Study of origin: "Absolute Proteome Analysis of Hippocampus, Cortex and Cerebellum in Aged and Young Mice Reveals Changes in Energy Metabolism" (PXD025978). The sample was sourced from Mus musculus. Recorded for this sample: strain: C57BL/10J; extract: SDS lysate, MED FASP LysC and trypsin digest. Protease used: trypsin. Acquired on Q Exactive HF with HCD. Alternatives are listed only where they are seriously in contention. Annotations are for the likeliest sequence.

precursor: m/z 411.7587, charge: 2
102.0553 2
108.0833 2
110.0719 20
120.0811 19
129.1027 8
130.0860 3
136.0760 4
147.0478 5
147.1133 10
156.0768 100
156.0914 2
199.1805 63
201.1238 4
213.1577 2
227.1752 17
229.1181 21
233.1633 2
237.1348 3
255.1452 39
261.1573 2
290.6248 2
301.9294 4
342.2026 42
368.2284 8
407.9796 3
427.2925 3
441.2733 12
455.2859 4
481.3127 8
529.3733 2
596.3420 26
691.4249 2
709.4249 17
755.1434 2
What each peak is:
110.07: Imm-H
156.08: y1
199.18: a2
201.12: int. LD-CO
213.16: int. LV
227.18: b2
229.12: int. LD
237.13: y2-H2O
255.15: y2
342.20: b3
368.23: y3
427.29: a4
441.27: int. DLLV
455.29: b4
481.31: y4
596.34: y5
709.42: y6
Best hit: ILDLLVH
Conf.: firm, 98%
Molecular formula: C39H67N9O10
Matched intensity: 84%
Cleavages seen: 6 of 6
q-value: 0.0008
Specificity: one end was not made by the enzyme